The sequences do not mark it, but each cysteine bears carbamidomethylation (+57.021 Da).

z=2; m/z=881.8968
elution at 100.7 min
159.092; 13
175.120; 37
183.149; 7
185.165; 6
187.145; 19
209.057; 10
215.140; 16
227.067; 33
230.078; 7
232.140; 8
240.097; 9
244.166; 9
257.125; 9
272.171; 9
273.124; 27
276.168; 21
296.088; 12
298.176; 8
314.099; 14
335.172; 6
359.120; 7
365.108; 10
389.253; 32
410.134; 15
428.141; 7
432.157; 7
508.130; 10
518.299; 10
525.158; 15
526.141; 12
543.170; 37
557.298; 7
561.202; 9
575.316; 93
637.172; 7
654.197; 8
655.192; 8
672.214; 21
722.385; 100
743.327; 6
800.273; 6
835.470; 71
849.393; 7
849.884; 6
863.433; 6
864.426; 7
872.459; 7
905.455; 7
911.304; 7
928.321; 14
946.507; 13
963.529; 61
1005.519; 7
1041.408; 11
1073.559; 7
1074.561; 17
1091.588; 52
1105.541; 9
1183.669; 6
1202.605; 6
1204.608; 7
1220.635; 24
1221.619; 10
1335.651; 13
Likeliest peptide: EN[Ammonia-loss]SNDEQQLFGELTR (confidence 0.75)
Neutral mass: 1761.779 Da
Fragment assignments:
y1 175.120
y2 276.168
y3 389.253
y4 518.299
y5 575.316
y6 722.385
y7 835.470
y8 963.529
y9 1091.588
y10 1220.635
y11 1335.651
b2 227.067
b3 314.099
b4 428.141
b5 543.170
b6 672.214
b7 800.273
b9 1041.408
y8-17 946.507
y9-17 1074.561
b2-18 209.057
b3-18 296.088
b4-18 410.134
b5-18 525.158
b5-17 526.141
b6-18 654.197
b6-17 655.192
b8-17 911.304
internal LT-28 187.145
internal LT 215.140
internal ND 230.078
internal QQ 257.125
internal NDE 359.120

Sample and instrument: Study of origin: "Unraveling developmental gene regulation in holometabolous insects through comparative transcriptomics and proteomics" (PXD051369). The origin of the sample is Bombyx mori. The sample: material: whole animal; time: pupa, day 3 post-pupation; stage: pupa. Proteolysis: trypsin. Fragmentation was carried out by HCD, with Orbitrap Exploris 480 as the instrument.